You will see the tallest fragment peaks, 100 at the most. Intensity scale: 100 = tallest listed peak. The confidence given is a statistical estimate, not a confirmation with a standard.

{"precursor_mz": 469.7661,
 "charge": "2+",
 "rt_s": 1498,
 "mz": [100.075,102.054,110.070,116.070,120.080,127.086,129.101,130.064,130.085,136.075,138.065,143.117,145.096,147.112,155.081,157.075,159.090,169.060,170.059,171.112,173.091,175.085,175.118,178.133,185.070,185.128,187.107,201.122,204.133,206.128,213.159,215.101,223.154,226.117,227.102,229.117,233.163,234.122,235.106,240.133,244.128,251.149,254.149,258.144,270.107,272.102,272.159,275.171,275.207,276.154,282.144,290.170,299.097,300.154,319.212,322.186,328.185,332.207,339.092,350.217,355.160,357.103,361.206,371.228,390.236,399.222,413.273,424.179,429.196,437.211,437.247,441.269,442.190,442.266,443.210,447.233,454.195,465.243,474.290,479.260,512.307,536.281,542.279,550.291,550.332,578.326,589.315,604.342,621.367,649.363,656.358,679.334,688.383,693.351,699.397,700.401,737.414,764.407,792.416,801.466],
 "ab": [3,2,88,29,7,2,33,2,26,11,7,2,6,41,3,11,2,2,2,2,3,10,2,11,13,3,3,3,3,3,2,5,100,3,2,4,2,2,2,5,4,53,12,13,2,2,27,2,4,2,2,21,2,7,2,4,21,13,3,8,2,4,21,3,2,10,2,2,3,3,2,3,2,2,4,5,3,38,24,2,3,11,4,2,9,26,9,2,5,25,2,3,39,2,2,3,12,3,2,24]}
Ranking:
1. LHVDDVIK 60%
2. LHDVDVIK 10%
The peaks leave doubt about the order of one residue pair.
Observed mass: 937.518 Da
What each peak is for the first candidate: 110.070 -> imm H, 129.101 -> y1-H2O, 130.085 -> y1-NH3, 147.112 -> y1, 187.107 -> internal VD-CO, 213.159 -> internal VI, 215.101 -> internal VD, 223.154 -> a2, 251.149 -> b2, 328.185 -> internal DVI, 332.207 -> b3-H2O, 350.217 -> b3, 429.196 -> internal VDDV, 437.247 -> a4, 443.210 -> internal DDVI, 447.233 -> b4-H2O, 465.243 -> b4, 474.290 -> y4, 589.315 -> y5, 679.334 -> b6, 688.383 -> y6, 792.416 -> b7

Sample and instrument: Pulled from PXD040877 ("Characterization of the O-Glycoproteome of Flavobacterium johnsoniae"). The sample was taken from Flavobacterium johnsoniae UW101. Recorded for this sample: strain: UW101; material: soluble fraction; extract: SDS-PAGE gel bands, trypsin digest. Proteins were subjected to digestion with trypsin. Data were collected on Orbitrap Fusion Lumos.